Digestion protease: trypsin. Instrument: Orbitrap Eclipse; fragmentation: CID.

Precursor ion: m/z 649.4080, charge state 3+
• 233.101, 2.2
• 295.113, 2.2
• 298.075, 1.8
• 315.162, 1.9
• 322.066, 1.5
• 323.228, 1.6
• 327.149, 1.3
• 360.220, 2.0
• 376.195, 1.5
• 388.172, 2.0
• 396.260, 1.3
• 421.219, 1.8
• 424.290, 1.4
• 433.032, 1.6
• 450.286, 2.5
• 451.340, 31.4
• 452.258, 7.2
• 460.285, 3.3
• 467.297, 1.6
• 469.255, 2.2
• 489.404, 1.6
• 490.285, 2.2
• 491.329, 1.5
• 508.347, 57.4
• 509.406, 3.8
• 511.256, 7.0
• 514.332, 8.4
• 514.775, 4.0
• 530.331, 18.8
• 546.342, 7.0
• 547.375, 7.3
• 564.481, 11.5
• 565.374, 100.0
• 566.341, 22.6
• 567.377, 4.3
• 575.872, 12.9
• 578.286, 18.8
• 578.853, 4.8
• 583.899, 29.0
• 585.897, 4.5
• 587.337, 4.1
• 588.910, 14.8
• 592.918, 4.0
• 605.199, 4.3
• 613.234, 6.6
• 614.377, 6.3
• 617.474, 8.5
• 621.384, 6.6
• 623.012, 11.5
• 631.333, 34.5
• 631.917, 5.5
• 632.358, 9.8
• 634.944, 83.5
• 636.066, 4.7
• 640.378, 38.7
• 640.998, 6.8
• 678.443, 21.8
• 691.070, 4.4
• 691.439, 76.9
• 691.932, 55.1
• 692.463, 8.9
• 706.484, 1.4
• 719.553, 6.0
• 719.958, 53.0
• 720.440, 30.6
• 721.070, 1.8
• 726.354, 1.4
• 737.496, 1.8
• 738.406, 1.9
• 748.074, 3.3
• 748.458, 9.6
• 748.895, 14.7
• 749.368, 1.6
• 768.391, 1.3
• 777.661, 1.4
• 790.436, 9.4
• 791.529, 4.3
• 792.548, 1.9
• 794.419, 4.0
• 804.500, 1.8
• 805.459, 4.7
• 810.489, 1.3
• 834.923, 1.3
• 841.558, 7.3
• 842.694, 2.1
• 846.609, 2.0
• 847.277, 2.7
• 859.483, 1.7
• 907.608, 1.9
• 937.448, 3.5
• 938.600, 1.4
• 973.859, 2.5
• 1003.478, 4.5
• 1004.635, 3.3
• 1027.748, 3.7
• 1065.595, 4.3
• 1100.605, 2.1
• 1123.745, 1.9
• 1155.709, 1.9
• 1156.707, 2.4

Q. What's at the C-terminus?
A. K, that is, lysine.

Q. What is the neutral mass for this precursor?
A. 1945.202 Da, from (m/z − 1.00728) × 3.

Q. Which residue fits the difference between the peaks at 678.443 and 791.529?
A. For a gap of 113.086, the match is leucine or isoleucine (L/I), with residue mass 113.084.

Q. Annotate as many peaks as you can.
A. 508.347 = y2 +GK[TMTpro]; 565.374 = y3 +G; 678.443 = y4 +L; 791.529 = y5 +L; 396.260 = y5++; 460.285 = y6++ +Q; 546.342 = b3 +[TMTpro]-ALG; 841.558 = b6 +VPV; 1155.709 = b8 +WQ; 491.329 = y2-NH3; 1156.707 = b8 isotope

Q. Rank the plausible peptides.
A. [TMTpro]-ALGVPVWQLLGGK[TMTpro]
Confidence: very high, 99%